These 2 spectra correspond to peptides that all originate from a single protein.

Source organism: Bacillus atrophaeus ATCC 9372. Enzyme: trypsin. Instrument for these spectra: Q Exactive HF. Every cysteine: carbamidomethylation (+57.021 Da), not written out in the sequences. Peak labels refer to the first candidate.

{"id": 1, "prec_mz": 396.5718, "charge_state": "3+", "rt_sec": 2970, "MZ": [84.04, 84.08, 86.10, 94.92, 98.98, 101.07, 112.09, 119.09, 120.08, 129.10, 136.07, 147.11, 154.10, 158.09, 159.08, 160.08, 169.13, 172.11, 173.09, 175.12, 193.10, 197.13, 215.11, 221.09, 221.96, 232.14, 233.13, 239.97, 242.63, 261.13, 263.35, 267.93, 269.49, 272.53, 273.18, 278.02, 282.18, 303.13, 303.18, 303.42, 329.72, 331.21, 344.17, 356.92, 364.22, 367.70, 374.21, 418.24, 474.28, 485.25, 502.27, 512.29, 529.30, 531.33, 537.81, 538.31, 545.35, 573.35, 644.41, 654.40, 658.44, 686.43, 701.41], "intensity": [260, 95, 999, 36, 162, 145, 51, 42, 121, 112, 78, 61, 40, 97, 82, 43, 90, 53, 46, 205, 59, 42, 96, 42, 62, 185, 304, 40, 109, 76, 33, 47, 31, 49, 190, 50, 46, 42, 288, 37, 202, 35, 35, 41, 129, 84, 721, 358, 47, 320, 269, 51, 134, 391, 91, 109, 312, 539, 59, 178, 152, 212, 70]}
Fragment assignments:
* 175.12 = y1+ +R
* 232.14 = y2+ +G
* 303.18 = y3+ +A
* 374.21 = y4+ +A
* 502.27 = y5+ +Q
* 537.81 = y10++
* 474.28 = b4+
* 573.35 = b5+ +V
* 686.43 = b6+ +I
* 158.09 = y1-NH3+
* 215.11 = y2-NH3+
* 485.25 = y5-NH3+
* 529.30 = y10-NH3++
* 545.35 = a5+
* 658.44 = a6+
* 84.04 = imm Q-NH3
* 86.10 = imm L/I
* 101.07 = imm Q
* 112.09 = imm R-NH3
* 120.08 = imm F
* 538.31 = y10++ 13C
Assignment: IFRGVIQAAGR
Confidence in the match: 99%
Further peaks fit a co-eluting peptide: M(+15.99)LISVGR, 2+, precursor 396.23. Ions: b2+ 261.13, y3+ 331.21, y4+ 418.24, y5+ 531.33, y6+ 644.41

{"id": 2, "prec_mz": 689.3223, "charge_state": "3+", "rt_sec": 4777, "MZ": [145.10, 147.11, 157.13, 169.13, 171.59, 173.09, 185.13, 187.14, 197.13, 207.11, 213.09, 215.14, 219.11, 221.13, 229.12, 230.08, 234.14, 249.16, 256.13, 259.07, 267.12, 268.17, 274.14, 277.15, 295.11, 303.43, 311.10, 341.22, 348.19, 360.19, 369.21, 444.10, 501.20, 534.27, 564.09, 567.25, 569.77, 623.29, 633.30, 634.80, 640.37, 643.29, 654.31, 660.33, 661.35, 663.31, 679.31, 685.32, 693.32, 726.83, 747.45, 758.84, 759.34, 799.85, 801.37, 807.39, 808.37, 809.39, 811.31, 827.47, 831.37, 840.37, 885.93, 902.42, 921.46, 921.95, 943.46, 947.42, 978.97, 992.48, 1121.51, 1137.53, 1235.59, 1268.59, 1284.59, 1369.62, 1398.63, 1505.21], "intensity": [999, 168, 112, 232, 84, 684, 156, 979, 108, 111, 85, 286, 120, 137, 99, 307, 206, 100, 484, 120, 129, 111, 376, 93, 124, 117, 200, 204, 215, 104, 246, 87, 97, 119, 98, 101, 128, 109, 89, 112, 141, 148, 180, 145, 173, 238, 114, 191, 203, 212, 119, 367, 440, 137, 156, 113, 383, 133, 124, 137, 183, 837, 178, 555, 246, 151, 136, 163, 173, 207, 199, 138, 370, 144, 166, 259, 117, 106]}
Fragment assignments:
* 147.11 = y1+ +K
* 234.14 = y2+ +S
* 348.19 = y3+ +N
* 534.27 = y4+ +W
* 663.31 = y5+ +E
* 992.48 = y8+ +NSK
* 1121.51 = y9+ +E
* 1268.59 = y10+ +F
* 634.80 = y10++
* 1369.62 = y11+ +T
* 685.32 = y11++
* 758.84 = y12++ +M(+15.99)
* 840.37 = y13++ +Y
* 947.42 = y15++ +TI
* 173.09 = b2+ +TA
* 274.14 = b3+ +T
* 808.37 = y13-CH4SO++
* 831.37 = y13-H2O++
* 256.13 = b3-H2O+
* 369.21 = b4-H2O+
* 679.31 = b6-H2O+
* 693.32 = b12-H2O++
* 145.10 = a2+
* 187.14 = int TI-CO
* 197.13 = int TI-H2O
* 215.14 = int TI
* 249.16 = int IY-CO
* 277.15 = int IY
* 311.10 = int YM(+15.99)
* 759.34 = y12++ 13C
Assignment: TATIYM(+15.99)TFENSKEWNSK
Confidence in the match: 99%

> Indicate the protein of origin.
Spore coat protein GerQ (BATR1942_16855, A0ABM5M289).

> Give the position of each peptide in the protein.
TATIYMTFENSKEWNSK (112-128), IFRGVIQAAGR (129-139).

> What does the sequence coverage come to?
15% (28 of 183 residues).